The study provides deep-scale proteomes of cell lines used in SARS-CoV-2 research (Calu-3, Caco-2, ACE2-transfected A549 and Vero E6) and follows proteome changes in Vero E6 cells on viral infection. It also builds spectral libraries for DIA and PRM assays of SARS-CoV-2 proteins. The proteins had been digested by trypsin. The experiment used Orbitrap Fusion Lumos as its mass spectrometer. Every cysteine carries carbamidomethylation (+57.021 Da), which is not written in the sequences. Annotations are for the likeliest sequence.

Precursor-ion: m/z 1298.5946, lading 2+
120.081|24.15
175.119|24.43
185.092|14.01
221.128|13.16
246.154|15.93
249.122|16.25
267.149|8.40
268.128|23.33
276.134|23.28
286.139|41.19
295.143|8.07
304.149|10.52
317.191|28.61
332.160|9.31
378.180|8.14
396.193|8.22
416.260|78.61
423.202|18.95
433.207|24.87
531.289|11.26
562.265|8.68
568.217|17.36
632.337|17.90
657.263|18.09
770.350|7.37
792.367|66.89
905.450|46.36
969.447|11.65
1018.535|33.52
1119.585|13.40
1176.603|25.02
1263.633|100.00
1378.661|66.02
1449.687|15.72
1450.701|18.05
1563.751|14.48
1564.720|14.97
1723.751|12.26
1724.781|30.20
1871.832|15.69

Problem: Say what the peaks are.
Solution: 175.119 (y1), 246.154 (y2), 317.191 (y3), 416.260 (y4), 531.289 (y5), 632.337 (y6), 792.367 (y7), 905.450 (y8), 1018.535 (y9), 1119.585 (y10), 1176.603 (y11), 1263.633 (y12), 1378.661 (y13), 1449.687 (y14), 1563.751 (y15), 1723.751 (y16), 304.149 (b3), 185.092 (b2-H2O), 286.139 (b3-H2O), 433.207 (b4-H2O), 221.128 (int TF-CO), 249.122 (int TF), 267.149 (int FF-CO), 276.134 (int FQ), 295.143 (int FF), 378.180 (int TFF-H2O), 396.193 (int TFF), 423.202 (int FFQ), 120.081 (imm. F), 1450.701 (y14 M+1)

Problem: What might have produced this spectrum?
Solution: TTTFFQFCNADSGTLLCTDVAAR
Match confidence: 99%
Close rivals: -

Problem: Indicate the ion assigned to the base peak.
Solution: m/z 1263.633 = y12; the last 12 residues (SGTLLCTDVAAR), charge 1+.